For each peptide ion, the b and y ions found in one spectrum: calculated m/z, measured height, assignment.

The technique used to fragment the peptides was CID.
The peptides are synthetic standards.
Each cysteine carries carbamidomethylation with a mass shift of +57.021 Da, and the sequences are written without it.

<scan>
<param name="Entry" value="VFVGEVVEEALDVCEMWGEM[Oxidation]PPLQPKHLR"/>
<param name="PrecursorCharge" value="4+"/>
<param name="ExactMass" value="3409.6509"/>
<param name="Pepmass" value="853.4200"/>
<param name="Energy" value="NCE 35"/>
<mz>247.144 346.213 532.277 543.333 616.850 631.345 650.410 675.655 681.372 708.678 709.882 730.413 747.020 778.468 784.715 802.922 808.394 868.442 894.422 927.445 932.964 960.468 988.605 1003.482 1012.979 1041.826 1055.512 1059.536 1062.513 1104.535 1120.026 1172.620 1176.568 1276.608 1287.647 1341.130 1386.715 1390.664</mz>
<rel>1.5 1.5 3.0 9.1 4.5 3.0 3.0 4.5 4.5 3.0 21.2 3.0 3.0 3.0 4.5 21.2 3.0 4.5 4.5 10.6 9.1 9.1 3.0 4.5 10.6 3.0 100.0 4.5 7.6 13.6 10.6 4.5 4.5 3.0 4.5 4.5 1.5 1.5</rel>
<assignment>"b2" "b3" "b5" "y9++" "y10++" "b6" "y5" "y16+++" "y11++" "y17+++" "y12++" "b7" "y18+++" "y6" "y19+++" "y13++" "y20+++" "y14++" "y22+++" "y23+++" "y15++" "y24+++" "y8" "y25+++" "y16++" "b27+++" "y27+++" "b10" "y17++" "y28+++" "y18++" "b11" "y19++" "y21++" "b12" "y22++" "b13" "y23++"</assignment>
</scan>

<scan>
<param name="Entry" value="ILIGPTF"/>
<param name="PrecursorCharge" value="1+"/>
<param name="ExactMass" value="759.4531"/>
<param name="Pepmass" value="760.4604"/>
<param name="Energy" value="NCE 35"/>
<mz>227.175 267.134 340.259 364.187 397.281 421.208 494.334 534.292 595.381 647.376</mz>
<rel>1.0 6.0 1.0 46.0 4.0 61.0 3.0 100.0 19.0 8.0</rel>
<assignment>"b2" "y2" "b3" "y3" "b4" "y4" "b5" "y5" "b6" "y6"</assignment>
</scan>

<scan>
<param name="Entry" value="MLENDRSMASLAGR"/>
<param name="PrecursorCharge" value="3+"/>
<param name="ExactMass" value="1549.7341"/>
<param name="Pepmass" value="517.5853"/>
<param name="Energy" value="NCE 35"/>
<mz>232.140 245.132 303.178 374.174 416.262 423.692 474.756 489.213 503.294 524.731 532.269 568.247 574.331 589.291 603.244 624.789 653.812 660.308 705.371 710.354 846.377</mz>
<rel>2.0 7.0 10.0 2.0 5.0 2.0 3.0 7.0 13.0 2.0 3.0 3.0 11.0 10.0 1.0 3.0 100.0 3.0 1.0 35.0 1.0</rel>
<assignment>"y2" "b2" "y3" "b3" "y4" "b7++" "y9++" "b8++" "y5" "b9++" "y10++" "b10++" "y6" "y11++" "b5" "b11++" "y12++" "b12++" "y7" "y13++" "b7"</assignment>
</scan>

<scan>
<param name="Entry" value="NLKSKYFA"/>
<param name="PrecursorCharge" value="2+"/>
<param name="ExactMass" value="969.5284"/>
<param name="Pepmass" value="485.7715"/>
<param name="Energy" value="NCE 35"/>
<mz>228.134 237.123 286.182 356.229 367.713 372.208 400.187 428.750 441.248 443.261 528.282 571.356 615.314 734.420 743.409 856.493 881.488</mz>
<rel>22.0 25.0 2.0 6.0 5.0 22.0 8.0 38.0 44.0 7.0 7.0 16.0 76.0 19.0 100.0 3.0 1.0</rel>
<assignment>"b2" "y2" "b5++" "b3" "b6++" "y6++" "y3" "y7++" "b7++" "b4" "y4" "b5" "y5" "b6" "y6" "y7" "b7"</assignment>
</scan>

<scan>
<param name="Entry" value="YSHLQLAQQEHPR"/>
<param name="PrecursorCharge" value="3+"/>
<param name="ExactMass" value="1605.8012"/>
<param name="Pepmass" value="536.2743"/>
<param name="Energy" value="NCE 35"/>
<mz>175.119 205.119 251.103 272.172 371.698 388.162 397.699 407.216 409.231 433.217 471.246 489.759 501.246 553.789 599.796 610.331 629.304 666.332 668.326 678.860 716.852 722.376 742.388 794.390 813.425 865.427 941.484 1198.585</mz>
<rel>11.1 7.4 14.8 59.3 3.7 37.0 14.8 14.8 48.1 25.9 14.8 25.9 25.9 29.6 11.1 100.0 25.9 66.7 48.1 88.9 3.7 22.2 25.9 29.6 29.6 7.4 11.1 7.4</rel>
<assignment>"y1" "y3++" "b2" "y2" "b6++" "b3" "y6++" "b7++" "y3" "y7++" "b8++" "y8++" "b4" "y9++" "b10++" "y10++" "b5" "y5" "b11++" "y11++" "b12++" "y12++" "b6" "y6" "b7" "y7" "b8" "b10"</assignment>
</scan>

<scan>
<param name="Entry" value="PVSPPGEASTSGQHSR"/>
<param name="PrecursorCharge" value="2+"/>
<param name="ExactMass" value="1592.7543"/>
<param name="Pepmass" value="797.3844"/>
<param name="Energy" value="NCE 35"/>
<mz>284.160 558.755 584.290 607.281 655.808 664.330 671.322 699.324 710.329 735.367 748.858 772.370 859.402 930.439 1010.479 1059.481 1116.503 1213.556 1310.608 1397.640</mz>
<rel>1.0 1.0 2.0 5.0 100.0 5.0 2.0 50.0 1.0 2.0 5.0 2.0 4.0 6.0 1.0 1.0 2.0 8.0 6.0 1.0</rel>
<assignment>"b3" "y11++" "y5" "y12++" "y13++" "b7" "y6" "y14++" "b15++" "b8" "y15++" "y7" "y8" "y9" "b11" "y10" "y11" "y12" "y13" "y14"</assignment>
</scan>

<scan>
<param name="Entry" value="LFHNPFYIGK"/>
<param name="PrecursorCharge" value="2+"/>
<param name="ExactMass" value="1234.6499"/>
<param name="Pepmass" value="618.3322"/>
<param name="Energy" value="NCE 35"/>
<mz>204.134 261.160 317.218 398.219 480.282 488.256 512.262 561.790 609.314 724.403 756.383 838.446 919.446 975.505 1032.530 1089.552</mz>
<rel>3.0 1.0 3.0 14.0 4.0 100.0 13.0 14.0 7.0 38.0 2.0 31.0 4.0 12.0 7.0 2.0</rel>
<assignment>"y2" "b2" "y3" "b3" "y4" "y8++" "b4" "y9++" "b5" "y6" "b6" "y7" "b7" "y8" "b8" "b9"</assignment>
</scan>

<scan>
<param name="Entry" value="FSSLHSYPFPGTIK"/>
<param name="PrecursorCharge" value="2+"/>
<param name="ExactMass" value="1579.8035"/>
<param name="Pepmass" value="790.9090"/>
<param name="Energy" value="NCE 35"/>
<mz>260.197 322.140 361.245 418.266 515.319 572.283 573.801 630.343 659.315 661.314 662.387 673.859 717.856 759.440 822.378 919.431 922.503 1009.535 1066.499 1146.594 1163.552 1220.573 1259.678 1321.621 1346.710 1434.705</mz>
<rel>1.0 2.0 1.0 2.0 46.0 31.0 37.0 6.0 21.0 2.0 5.0 19.0 9.0 100.0 36.0 3.0 54.0 97.0 44.0 41.0 2.0 2.0 2.0 7.0 1.0 8.0</rel>
<assignment>"y2" "b3" "y3" "y4" "y5" "b5" "y10++" "y11++" "b6" "b12++" "y6" "y12++" "b13++" "y7" "b7" "b8" "y8" "y9" "b9" "y10" "b10" "b11" "y11" "b12" "y12" "b13"</assignment>
</scan>

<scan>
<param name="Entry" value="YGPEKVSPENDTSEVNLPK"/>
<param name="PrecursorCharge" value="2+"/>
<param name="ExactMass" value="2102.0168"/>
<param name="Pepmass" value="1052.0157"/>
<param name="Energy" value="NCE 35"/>
<mz>357.250 447.187 471.293 570.361 575.282 674.351 699.404 761.383 767.339 786.436 828.926 858.436 873.894 887.483 930.437 941.973 970.484 978.963 987.478 1002.510 1101.521 1116.553 1216.548 1245.596 1317.596 1342.649 1404.628 1429.681 1528.749 1533.670 1632.739 1656.844 1746.782 1859.866</mz>
<rel>2.0 6.0 6.0 7.0 11.0 31.0 3.0 33.0 2.0 4.0 13.0 1.0 3.0 22.0 13.0 23.0 8.0 2.0 12.0 6.0 5.0 9.0 18.0 4.0 4.0 80.0 3.0 100.0 37.0 7.0 11.0 3.0 5.0 26.0</rel>
<assignment>"y3" "b4" "y4" "y5" "b5" "b6" "y6" "b7" "b14++" "y7" "y15++" "b8" "b16++" "y8" "b17++" "y17++" "y18++" "b18++" "b9" "y9" "b10" "y10" "b11" "y11" "b12" "y12" "b13" "y13" "y14" "b14" "b15" "y15" "b16" "b17"</assignment>
</scan>